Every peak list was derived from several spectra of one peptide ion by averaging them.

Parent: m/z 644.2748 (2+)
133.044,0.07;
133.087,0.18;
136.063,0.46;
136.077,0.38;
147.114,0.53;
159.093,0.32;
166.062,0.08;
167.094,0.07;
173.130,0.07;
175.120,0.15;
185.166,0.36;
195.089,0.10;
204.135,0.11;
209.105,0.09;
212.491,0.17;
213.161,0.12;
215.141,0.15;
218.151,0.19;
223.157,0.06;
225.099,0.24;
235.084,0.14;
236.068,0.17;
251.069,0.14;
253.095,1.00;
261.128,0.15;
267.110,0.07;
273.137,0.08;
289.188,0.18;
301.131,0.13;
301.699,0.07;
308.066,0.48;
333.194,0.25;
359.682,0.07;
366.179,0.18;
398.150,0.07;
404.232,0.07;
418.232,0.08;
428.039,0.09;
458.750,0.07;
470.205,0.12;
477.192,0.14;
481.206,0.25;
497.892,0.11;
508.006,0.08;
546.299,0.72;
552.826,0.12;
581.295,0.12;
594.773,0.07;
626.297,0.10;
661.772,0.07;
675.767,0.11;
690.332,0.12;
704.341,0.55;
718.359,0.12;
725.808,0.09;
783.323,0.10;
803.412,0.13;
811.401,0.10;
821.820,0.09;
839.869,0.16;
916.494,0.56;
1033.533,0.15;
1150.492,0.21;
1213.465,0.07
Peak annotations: 136.077 = imm Y, 147.114 = y1, 167.094 = a2, 195.089 = b2, 218.151 = y2, 289.188 = y3, 359.682 = y6^2+, 418.232 = y4, 481.206 = y8-17^2+, 581.295 = y5, 718.359 = y6, 1150.492 = y10
Top candidate: HGDMEHYEAAK, confident
Modifications: none
Explained intensity: 19%
Stretches of unproven order: D3-E5

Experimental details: The sample is from Escherichia coli. Fragmented using HCD.